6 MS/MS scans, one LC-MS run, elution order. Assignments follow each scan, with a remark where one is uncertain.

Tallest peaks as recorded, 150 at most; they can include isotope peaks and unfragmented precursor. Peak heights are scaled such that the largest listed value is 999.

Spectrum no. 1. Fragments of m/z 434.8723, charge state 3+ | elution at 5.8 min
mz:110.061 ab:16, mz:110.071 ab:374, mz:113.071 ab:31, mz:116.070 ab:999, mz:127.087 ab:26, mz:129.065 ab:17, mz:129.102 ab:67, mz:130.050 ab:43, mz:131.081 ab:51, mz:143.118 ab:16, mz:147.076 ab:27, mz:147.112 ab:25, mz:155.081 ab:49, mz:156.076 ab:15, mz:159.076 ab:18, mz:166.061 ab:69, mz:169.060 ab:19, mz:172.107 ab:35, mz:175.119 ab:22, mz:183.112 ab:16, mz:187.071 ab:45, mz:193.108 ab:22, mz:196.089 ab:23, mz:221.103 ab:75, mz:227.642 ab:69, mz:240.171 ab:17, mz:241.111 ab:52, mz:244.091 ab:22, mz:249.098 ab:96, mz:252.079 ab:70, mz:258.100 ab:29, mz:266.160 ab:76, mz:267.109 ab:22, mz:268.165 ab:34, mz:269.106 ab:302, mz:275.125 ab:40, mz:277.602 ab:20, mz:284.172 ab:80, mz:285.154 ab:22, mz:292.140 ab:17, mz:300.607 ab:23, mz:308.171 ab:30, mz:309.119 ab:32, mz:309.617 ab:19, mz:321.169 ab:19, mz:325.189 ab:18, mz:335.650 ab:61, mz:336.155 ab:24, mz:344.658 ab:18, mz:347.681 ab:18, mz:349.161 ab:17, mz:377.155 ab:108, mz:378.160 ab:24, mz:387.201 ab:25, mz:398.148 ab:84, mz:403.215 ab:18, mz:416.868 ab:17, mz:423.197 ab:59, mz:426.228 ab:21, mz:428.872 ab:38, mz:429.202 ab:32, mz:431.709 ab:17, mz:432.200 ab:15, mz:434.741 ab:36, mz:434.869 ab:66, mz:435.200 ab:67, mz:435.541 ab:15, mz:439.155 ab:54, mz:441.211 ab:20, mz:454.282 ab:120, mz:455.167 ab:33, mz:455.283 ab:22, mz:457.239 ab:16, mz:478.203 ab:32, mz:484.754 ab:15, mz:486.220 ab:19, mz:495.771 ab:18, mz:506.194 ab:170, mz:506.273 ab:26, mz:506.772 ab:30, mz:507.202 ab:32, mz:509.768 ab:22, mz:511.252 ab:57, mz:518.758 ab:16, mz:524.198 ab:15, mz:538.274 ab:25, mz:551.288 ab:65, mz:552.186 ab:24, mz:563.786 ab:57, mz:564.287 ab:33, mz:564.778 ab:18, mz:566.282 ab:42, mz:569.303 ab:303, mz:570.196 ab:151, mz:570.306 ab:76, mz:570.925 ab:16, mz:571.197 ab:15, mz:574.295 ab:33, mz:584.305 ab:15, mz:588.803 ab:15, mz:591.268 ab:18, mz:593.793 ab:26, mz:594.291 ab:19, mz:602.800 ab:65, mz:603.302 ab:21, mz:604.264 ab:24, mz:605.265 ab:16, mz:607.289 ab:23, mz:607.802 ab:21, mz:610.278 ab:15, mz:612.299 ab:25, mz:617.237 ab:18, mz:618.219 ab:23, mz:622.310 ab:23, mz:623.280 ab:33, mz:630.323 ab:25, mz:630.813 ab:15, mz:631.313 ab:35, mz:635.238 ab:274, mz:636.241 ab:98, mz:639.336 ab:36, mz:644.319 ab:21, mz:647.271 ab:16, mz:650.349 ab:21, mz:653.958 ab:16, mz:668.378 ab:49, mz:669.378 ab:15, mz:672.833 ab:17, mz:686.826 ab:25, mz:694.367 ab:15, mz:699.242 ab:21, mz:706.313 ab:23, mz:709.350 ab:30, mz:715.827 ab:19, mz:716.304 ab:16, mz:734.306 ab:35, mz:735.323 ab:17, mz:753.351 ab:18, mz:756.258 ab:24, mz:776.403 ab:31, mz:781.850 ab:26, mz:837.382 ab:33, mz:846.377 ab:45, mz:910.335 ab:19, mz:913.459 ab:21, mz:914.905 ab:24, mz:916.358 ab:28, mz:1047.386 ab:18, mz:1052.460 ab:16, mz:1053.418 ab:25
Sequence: EHQEE(-h2o)VDGLHK [tentative]; alternatively EHQE(-h2o)EVDGLHK [doubtful]
The doubt is over which residue is modified.
Annotation (first sequence): 110.07 is imm. H, 569.30 is y(5)+, 635.24 is b(5)+, 506.19 is b(4)-H2O+, 454.28 is y(4)+, 377.16 is b(3)-H2O+, 636.24 is b(5)+ iso1, 249.10 is b(2)-H2O+, 284.17 is y(2)+, 570.31 is y(5)+ iso1, 266.16 is y(2)-H2O+, 227.64 is y(4)++, 129.10 is y(1)-H2O+, 551.29 is y(5)-H2O+, 423.20 is internal-DGLH, 668.38 is y(6)+, 428.87 is precursor-H2O+++, 734.31 is b(6)+, 507.20 is b(4)-H2O+ iso1, 309.12 is b(5)-H2O++, 429.20 is precursor-H2O+++ iso1, 308.17 is internal-GLH, 147.11 is y(1)+, 378.16 is b(3)-H2O+ iso1, 706.31 is a(6)+, 618.22 is b(5)-NH3+, 267.11 is b(2)+, 455.28 is y(4)+ iso1, 285.15 is y(5)++, 309.62 is b(5)-H2O++ iso1, 617.24 is b(5)-H2O+, 716.30 is b(6)-H2O+, 518.76 is y(9)++, 669.38 is y(6)+ iso1

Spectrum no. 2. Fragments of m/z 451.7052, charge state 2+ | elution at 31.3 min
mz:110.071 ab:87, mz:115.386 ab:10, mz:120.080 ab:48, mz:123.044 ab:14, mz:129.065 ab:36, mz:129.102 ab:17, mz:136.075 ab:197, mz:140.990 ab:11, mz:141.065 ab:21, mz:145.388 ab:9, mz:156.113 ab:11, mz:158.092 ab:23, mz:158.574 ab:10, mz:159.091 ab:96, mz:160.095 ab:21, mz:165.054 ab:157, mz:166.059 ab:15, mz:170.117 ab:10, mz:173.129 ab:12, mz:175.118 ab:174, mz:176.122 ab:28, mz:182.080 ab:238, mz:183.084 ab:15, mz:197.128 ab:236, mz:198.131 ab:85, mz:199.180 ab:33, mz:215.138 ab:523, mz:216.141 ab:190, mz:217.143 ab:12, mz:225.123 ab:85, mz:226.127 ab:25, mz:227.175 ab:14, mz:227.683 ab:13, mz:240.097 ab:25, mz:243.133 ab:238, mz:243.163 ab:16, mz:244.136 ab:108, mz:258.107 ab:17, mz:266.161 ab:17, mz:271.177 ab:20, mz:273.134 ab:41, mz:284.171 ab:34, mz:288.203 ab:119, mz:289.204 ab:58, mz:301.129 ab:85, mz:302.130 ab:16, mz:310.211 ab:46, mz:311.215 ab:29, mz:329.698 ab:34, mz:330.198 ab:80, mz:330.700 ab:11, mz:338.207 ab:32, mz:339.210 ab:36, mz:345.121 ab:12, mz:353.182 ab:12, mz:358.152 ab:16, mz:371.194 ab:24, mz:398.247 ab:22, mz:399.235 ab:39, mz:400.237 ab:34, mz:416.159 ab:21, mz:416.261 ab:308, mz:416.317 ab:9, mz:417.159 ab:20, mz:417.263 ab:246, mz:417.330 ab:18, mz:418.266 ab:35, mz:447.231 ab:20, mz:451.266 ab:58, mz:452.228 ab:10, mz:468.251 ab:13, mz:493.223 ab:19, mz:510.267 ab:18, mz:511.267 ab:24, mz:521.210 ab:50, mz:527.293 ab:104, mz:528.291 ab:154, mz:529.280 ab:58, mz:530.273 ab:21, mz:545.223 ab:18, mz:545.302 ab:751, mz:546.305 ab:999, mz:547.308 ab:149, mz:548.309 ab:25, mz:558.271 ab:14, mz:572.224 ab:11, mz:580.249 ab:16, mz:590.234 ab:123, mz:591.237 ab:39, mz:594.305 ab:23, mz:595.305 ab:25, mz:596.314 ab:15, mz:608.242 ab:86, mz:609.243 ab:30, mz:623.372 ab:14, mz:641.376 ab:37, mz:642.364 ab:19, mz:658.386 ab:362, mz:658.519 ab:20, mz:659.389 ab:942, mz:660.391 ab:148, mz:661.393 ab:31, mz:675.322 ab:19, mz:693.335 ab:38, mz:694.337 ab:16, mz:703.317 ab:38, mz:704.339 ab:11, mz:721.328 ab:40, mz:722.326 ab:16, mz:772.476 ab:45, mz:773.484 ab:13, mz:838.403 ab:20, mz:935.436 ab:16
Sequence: HYGYSLY [tentative]
Annotation: 182.08 is y(1)+, 136.08 is imm. Y, 590.23 is b(5)-H2O+, 110.07 is imm. H, 608.24 is b(5)+, 301.13 is b(2)+, 521.21 is b(4)+, 273.13 is a(2)+, 721.33 is b(6)+, 591.24 is b(5)-H2O+ iso1, 703.32 is b(6)-H2O+, 693.34 is a(6)+, 609.24 is b(5)+ iso1, 722.33 is b(6)+ iso1, 694.34 is a(6)+ iso1, 580.25 is a(5)+, 358.15 is b(3)+, 302.13 is b(2)+ iso1, 183.08 is y(1)+ iso1

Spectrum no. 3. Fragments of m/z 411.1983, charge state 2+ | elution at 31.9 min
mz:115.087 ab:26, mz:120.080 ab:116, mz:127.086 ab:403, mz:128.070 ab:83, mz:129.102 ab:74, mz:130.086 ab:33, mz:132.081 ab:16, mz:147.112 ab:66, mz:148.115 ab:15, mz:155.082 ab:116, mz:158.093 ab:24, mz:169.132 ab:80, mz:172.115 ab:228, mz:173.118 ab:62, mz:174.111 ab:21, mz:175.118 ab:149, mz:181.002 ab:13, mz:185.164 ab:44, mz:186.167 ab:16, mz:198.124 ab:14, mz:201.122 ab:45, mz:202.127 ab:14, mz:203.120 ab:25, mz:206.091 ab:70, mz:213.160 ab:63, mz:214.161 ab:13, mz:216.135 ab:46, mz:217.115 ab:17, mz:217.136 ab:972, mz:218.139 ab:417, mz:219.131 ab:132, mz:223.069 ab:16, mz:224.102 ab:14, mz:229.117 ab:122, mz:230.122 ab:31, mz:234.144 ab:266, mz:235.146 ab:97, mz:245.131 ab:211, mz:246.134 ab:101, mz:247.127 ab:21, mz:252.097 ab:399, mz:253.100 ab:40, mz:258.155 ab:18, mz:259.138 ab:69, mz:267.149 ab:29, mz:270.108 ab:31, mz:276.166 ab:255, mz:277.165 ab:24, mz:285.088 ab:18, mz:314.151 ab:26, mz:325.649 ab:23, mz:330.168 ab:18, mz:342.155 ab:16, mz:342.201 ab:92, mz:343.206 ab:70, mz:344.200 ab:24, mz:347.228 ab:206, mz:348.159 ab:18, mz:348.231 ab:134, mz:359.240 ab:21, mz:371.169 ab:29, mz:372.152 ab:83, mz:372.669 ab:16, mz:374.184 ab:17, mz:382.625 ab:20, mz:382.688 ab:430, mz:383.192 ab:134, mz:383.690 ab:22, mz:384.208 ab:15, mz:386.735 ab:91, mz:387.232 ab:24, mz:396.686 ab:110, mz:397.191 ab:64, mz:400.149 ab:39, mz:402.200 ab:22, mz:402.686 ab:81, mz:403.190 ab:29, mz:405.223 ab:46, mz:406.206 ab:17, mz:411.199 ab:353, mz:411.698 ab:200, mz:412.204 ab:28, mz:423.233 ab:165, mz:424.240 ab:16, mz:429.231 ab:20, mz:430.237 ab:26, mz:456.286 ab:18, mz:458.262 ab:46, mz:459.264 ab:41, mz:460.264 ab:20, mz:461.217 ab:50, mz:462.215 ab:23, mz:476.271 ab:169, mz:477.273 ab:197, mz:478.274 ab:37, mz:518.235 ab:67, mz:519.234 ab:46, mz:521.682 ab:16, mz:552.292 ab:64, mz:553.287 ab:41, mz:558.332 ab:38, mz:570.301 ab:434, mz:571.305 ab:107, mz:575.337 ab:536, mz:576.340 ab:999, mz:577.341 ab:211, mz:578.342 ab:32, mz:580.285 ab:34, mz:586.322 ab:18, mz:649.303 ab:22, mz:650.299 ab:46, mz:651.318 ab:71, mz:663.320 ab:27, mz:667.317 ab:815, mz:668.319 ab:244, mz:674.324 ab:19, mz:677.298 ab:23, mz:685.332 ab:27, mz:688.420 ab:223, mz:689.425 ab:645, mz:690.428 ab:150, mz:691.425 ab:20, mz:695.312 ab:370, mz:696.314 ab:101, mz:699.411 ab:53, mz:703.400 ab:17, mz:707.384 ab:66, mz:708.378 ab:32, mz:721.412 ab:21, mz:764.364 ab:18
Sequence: GPD(-h2o)FFTR [fairly confident]
Annotation: 667.32 is y(5)+, 570.30 is y(4)+, 382.69 is y(6)++, 127.09 is a(2)+, 252.10 is b(3)+, 411.20 is precursor++, 276.17 is y(2)+, 668.32 is y(5)+ iso1, 411.70 is precursor++ iso1, 423.23 is y(3)+, 175.12 is y(1)+, 383.19 is y(6)++ iso1, 155.08 is b(2)+, 120.08 is imm. F, 571.31 is y(4)+ iso1, 402.69 is precursor-NH3++, 259.14 is y(2)-NH3+, 552.29 is y(4)-H2O+, 405.22 is y(3)-H2O+, 253.10 is b(3)+ iso1, 403.19 is precursor-NH3++ iso1, 412.20 is precursor++ iso2, 158.09 is y(1)-NH3+, 325.65 is y(5)-NH3++, 383.69 is y(6)++ iso2, 649.30 is y(5)-H2O+, 764.36 is y(6)+, 258.16 is y(2)-H2O+, 406.21 is y(3)-NH3+, 424.24 is y(3)+ iso1, 224.10 is a(3)+

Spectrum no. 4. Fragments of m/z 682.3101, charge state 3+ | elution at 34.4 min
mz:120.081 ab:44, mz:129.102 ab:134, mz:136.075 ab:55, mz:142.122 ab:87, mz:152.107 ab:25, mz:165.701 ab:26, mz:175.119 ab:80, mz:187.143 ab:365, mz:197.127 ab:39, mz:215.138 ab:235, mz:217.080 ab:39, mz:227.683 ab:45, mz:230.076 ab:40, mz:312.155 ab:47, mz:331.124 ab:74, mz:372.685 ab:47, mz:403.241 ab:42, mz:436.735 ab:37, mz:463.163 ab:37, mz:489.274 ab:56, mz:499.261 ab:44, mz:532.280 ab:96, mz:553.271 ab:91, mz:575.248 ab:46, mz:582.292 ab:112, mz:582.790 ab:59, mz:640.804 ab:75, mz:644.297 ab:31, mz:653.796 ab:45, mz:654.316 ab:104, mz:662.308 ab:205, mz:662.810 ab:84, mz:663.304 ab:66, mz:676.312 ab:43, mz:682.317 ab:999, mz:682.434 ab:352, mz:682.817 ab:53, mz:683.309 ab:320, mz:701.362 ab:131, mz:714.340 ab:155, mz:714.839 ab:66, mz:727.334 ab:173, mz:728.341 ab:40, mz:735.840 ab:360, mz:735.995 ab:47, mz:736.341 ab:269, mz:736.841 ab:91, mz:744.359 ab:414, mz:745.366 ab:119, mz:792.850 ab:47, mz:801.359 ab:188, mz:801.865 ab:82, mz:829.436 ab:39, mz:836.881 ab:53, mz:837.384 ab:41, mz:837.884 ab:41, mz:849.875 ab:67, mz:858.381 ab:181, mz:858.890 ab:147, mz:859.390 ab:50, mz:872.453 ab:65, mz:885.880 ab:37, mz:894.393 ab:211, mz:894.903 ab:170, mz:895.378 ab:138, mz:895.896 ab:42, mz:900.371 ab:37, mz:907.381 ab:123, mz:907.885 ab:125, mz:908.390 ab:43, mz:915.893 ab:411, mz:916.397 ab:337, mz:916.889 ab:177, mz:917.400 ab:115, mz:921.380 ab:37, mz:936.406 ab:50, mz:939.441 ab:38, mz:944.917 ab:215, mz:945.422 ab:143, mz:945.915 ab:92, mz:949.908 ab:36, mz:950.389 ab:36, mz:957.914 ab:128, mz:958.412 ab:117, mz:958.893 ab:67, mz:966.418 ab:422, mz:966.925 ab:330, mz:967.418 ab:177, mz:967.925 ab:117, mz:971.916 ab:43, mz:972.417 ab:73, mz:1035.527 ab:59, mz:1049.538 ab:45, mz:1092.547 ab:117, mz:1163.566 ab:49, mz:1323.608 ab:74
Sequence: ITDNMFC(cam)AGYKPDEGK(carb)R [leaning]
Annotation: 966.42 is y(16)++, 744.36 is y(6)+, 915.89 is y(15)++, 187.14 is a(2)+, 735.84 is y(12)++, 916.40 is y(15)++ iso1, 966.93 is y(16)++ iso1, 736.34 is y(12)++ iso1, 215.14 is b(2)+, 662.31 is y(11)++, 801.36 is y(13)++, 858.38 is y(14)++, 967.42 is y(16)++ iso2, 727.33 is y(6)-NH3+, 957.91 is y(16)-NH3++, 907.89 is y(15)-NH3++ iso1, 907.38 is y(15)-NH3++, 745.37 is y(6)+ iso1, 1092.55 is y(9)+, 958.41 is y(16)-NH3++ iso1, 967.93 is y(16)++ iso3, 582.29 is y(10)++, 532.28 is y(4)+, 736.84 is y(12)++ iso2, 662.81 is y(11)++ iso1, 801.87 is y(13)++ iso1, 175.12 is y(1)+, 331.12 is internal-TDN, 1323.61 is y(11)+, 849.88 is y(14)-NH3++, 872.45 is y(7)+, 582.79 is y(10)++ iso1, 1035.53 is y(8)+, 136.08 is imm. Y, 1163.57 is y(10)+, 372.69 is y(6)++, 312.16 is b(3)-H2O+, 792.85 is y(13)-NH3++, 575.25 is b(5)+, 653.80 is y(11)-NH3++, 120.08 is imm. F, 676.31 is precursor-H2O+++, 908.39 is y(15)-NH3++ iso2, 403.24 is y(3)+, 230.08 is internal-DN, 728.34 is y(6)-NH3+ iso1, 217.08 is internal-TD, 197.13 is b(2)-H2O+, 436.74 is y(7)++

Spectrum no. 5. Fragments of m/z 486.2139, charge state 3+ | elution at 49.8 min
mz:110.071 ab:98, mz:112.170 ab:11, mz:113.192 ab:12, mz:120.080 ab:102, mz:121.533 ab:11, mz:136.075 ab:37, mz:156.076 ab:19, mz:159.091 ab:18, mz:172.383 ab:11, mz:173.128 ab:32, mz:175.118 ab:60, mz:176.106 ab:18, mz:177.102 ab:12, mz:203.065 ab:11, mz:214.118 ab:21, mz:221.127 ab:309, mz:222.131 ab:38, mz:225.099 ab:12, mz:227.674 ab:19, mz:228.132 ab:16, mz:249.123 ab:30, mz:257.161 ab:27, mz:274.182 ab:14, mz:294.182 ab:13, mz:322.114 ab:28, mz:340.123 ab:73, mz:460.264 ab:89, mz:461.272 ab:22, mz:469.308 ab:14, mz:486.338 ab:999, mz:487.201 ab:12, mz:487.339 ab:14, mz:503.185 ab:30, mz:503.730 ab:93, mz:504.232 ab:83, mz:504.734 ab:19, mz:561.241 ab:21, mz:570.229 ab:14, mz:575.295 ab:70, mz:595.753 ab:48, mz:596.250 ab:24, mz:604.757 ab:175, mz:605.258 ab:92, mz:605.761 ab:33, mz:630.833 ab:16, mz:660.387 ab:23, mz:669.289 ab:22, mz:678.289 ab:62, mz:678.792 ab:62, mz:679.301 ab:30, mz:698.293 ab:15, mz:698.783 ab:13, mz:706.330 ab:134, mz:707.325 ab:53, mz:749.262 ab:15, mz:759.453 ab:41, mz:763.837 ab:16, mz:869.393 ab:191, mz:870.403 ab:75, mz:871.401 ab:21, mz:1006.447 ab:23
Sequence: TFSDHYMDWVR [confident]
Annotation: 221.13 is a(2)+, 869.39 is y(6)+, 604.76 is y(9)++, 706.33 is y(5)+, 120.08 is imm. F, 110.07 is imm. H, 503.73 is y(7)++, 605.26 is y(9)++ iso1, 460.26 is y(3)+, 504.23 is y(7)++ iso1, 870.40 is y(6)+ iso1, 340.12 is internal-SDH, 575.30 is y(4)+, 678.29 is y(10)++, 678.79 is y(10)++ iso1, 175.12 is y(1)+, 595.75 is y(9)-H2O++, 222.13 is a(2)+ iso1, 136.08 is imm. Y, 605.76 is y(9)++ iso2, 249.12 is b(2)+, 503.19 is internal-SDHY, 322.11 is internal-SDH-H2O, 257.16 is y(2)-NH3+, 596.25 is y(9)-H2O++ iso1, 1006.45 is y(7)+, 669.29 is y(10)-H2O++, 871.40 is y(6)+ iso2, 561.24 is y(8)++, 504.73 is y(7)++ iso2, 159.09 is imm. W, 570.23 is b(5)-H2O+, 274.18 is y(2)+, 203.07 is internal-SD

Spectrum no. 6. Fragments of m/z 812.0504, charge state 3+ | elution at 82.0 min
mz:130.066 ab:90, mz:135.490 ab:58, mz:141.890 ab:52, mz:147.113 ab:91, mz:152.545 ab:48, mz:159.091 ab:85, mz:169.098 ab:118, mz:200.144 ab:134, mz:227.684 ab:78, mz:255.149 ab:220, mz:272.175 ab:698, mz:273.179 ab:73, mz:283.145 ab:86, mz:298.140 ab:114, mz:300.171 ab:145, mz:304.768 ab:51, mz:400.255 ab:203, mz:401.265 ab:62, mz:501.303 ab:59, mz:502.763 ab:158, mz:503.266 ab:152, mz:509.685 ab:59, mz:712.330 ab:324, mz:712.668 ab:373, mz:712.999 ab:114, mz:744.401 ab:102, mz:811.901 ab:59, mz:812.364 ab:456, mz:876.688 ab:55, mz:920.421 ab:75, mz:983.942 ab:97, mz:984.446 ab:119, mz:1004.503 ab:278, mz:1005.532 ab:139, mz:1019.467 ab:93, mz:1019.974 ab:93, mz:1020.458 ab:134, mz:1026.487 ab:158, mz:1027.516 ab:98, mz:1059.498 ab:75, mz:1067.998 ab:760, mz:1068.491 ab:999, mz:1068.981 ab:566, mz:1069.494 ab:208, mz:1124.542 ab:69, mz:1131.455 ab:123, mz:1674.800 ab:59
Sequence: WLPAEYEDGFSLPYGWTPGVK with a sodium ion in place of a proton (+21.982 Da); the site is not settled [fairly confident]
Annotation: 1068.49 is y(19)++ iso1, 1068.00 is y(19)++, 272.18 is a(2)+, 712.67 is y(19)+++ iso1, 712.33 is y(19)+++, 1004.50 is y(9)+, 400.26 is y(4)+, 502.76 is y(9)++, 503.27 is y(9)++ iso1, 300.17 is b(2)+, 984.45 is y(17)++ iso1, 169.10 is internal-PA, 713.00 is y(19)+++ iso2, 298.14 is internal-PAE, 744.40 is y(7)+, 983.94 is y(17)++, 1019.47 is y(18)++, 1019.97 is y(18)++ iso1, 147.11 is y(1)+, 159.09 is imm. W, 1059.50 is y(19)-NH3++, 273.18 is a(2)+ iso1, 1124.54 is y(20)++, 501.30 is y(5)+, 1674.80 is y(15)+

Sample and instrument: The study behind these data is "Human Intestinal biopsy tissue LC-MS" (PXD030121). The sample under study is from Homo sapiens. Cleavage enzyme: trypsin. Tandem mass spectra were obtained on Orbitrap Exploris 480 by means of HCD fragmentation.